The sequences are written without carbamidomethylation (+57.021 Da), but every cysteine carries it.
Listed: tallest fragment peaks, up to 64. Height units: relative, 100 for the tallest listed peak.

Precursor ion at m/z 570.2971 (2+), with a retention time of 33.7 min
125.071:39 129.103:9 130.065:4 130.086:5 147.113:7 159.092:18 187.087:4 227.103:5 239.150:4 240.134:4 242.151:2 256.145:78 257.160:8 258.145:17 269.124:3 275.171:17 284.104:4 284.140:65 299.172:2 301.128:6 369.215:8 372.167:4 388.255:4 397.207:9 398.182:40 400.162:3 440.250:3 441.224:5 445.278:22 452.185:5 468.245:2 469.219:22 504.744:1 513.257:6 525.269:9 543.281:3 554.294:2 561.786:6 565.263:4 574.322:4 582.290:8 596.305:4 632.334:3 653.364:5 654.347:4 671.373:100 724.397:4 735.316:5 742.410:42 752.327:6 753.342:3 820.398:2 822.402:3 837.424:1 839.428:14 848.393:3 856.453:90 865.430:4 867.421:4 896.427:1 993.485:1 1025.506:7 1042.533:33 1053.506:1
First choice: PWNAPEGIQK [very strong]
Share of listed intensity explained: 84%
Backbone bonds with an ion: 9 of 9
Species: Homo sapiens
Neutral mass: 1138.580 Da
Peak annotations: 129.103 y1-H2O; 130.086 y1-NH3; 147.113 y1; 159.092 imm W; 227.103 int PE; 242.151 int IQ; 256.145 a2; 257.160 y2-H2O; 258.145 y2-NH3; 275.171 y2; 284.140 b2; 299.172 int GIQ; 301.128 int WN; 372.167 int WNA; 388.255 y3; 397.207 int PEGI; 398.182 b3; 441.224 a4; 445.278 y4; 469.219 b4; 513.257 y9-NH3++; 525.269 int PEGIQ; 561.786 precursor-NH3++; 574.322 y5; 653.364 y6-H2O; 654.347 y6-NH3; 671.373 y6; 724.397 y7-H2O; 735.316 b7-NH3; 742.410 y7; 837.424 a8; 839.428 y8-NH3; 848.393 b8-NH3; 856.453 y8; 865.430 b8; 993.485 b9; 1025.506 y9-NH3; 1042.533 y9

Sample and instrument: Species of origin: Homo sapiens. The fragments were produced by HCD.